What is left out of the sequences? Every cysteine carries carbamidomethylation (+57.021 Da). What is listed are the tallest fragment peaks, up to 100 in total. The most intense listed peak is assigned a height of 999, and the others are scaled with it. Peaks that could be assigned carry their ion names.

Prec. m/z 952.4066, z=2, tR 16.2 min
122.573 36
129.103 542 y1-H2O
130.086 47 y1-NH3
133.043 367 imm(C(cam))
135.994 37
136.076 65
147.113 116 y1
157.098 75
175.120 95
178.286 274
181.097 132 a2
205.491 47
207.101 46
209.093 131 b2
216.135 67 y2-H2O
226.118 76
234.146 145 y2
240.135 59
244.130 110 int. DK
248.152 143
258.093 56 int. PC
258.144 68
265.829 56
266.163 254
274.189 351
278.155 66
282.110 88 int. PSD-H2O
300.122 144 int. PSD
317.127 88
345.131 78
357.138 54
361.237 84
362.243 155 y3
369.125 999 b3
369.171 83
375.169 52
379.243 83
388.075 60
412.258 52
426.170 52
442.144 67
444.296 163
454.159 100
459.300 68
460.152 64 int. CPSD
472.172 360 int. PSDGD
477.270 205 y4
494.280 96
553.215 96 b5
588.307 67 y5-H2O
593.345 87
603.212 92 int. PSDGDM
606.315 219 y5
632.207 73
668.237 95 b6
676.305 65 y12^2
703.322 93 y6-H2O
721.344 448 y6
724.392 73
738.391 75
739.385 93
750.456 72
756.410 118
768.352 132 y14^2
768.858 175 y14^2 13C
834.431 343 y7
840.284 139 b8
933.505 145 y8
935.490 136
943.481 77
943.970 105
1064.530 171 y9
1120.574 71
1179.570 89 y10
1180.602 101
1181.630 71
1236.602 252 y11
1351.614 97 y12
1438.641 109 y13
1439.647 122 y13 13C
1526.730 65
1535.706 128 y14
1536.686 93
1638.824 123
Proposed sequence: (-17.03)-QPCPSDGDMVIDEDKSK
Assignment confidence: very high, 99%
Other possibilities: none
Molecular formula: C77H122N20O32S2; Precursor error: +0.6 ppm; Bonds covered: 15 of 16; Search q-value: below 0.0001; Protein: PC4 and SFRS1-interacting protein (Psip1, Q99JF8); Species: Mus musculus; Observed mass: 1902.799 Da; Residues whose order the peaks leave open: Q1-P2

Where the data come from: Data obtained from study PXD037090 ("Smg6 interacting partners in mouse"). Taxon: Mus musculus. The sample: material: chromatoid body from testis; genotype: control (Smg6 floxed, Ngn3-Cre negative); extract: DDX4 immunoprecipitation (chromatoid body isolation). The protease used was trypsin. The measurements used LTQ Orbitrap Elite as the mass spectrometer and HCD for fragmentation.